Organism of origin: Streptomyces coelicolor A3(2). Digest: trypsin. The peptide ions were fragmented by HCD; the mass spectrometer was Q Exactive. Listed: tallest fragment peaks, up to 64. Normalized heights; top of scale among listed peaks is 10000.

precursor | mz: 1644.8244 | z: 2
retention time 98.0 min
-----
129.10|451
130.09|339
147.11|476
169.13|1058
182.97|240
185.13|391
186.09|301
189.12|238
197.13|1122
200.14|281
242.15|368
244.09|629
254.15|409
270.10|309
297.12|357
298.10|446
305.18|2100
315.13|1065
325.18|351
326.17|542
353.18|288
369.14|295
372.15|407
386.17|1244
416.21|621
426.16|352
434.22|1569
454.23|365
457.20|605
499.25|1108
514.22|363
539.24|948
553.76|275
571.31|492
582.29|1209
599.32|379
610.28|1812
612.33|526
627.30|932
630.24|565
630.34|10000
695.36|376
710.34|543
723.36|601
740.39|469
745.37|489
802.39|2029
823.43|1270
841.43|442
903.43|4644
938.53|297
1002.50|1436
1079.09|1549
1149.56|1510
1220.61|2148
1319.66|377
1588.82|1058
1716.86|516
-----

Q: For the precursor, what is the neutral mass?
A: (m/z − 1.00728) × 2 = 3287.634 Da.

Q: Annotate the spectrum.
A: 147.11 -> y1 | 305.18 -> y3 | 434.22 -> y4 | 630.34 -> y6 | 745.37 -> y7 | 802.39 -> y8 | 903.43 -> y9 | 1002.50 -> y10 | 1149.56 -> y11 | 1220.61 -> y12 | 1319.66 -> y13 | 1588.82 -> y16 | 823.43 -> y17++ | 1716.86 -> y18 | 185.13 -> b2 | 499.25 -> b5 | 627.30 -> b7 | 740.39 -> b8 | 841.43 -> b9 | 129.10 -> y1-H2O | 130.09 -> y1-NH3 | 200.14 -> y2-H2O | 416.21 -> y4-H2O | 612.33 -> y6-H2O | 353.18 -> b4-NH3 | 610.28 -> b7-NH3 | 723.36 -> b8-NH3 | 169.13 -> internal PV-CO | 186.09 -> internal AN | 197.13 -> internal PV | 242.15 -> internal QL | 244.09 -> internal NE | 270.10 -> internal GDP | 297.12 -> internal ANE-H2O | 315.13 -> internal ANE | 326.17 -> internal PVE | 372.15 -> internal NEAG

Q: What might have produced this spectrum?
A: IAANEAGITLDDQLFAGPTAVAFVTGDPVESAK
How sure: 0.99

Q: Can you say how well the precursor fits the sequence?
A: By calculation the m/z is 1644.8354, which means an error of -6.7 ppm.

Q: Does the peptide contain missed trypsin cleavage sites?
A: None were missed.

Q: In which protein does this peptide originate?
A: Large ribosomal subunit protein uL10 (rplJ, P41103), residues 59 to 91.